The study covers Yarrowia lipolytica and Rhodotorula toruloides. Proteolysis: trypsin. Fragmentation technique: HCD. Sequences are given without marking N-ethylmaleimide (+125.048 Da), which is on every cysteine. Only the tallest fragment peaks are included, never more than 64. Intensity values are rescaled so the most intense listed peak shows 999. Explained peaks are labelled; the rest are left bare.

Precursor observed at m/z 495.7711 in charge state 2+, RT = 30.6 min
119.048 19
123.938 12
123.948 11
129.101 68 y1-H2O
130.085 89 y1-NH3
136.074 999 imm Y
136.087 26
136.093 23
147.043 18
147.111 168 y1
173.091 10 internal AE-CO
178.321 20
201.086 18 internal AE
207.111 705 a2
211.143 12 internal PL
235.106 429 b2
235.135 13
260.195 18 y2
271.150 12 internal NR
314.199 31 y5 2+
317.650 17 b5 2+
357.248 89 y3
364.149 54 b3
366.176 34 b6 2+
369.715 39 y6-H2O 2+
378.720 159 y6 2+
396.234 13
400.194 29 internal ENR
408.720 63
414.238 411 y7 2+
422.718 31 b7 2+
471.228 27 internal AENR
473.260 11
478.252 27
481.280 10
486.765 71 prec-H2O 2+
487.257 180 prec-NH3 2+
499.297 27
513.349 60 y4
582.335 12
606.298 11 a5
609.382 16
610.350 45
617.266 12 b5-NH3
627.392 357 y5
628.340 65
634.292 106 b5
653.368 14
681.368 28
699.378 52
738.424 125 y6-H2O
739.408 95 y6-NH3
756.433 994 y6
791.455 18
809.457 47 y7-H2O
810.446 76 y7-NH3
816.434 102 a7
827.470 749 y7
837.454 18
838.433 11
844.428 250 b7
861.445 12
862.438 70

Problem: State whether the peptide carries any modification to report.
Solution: None.

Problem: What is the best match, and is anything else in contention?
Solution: YAENRPLK
Match probability: 99%
Not ruled out: -

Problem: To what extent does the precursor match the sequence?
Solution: With a calculated m/z of 495.7720, the error comes to -1.8 ppm.

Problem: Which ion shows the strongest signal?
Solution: m/z 136.074 is labelled imm Y, which refers to the immonium ion of tyrosine.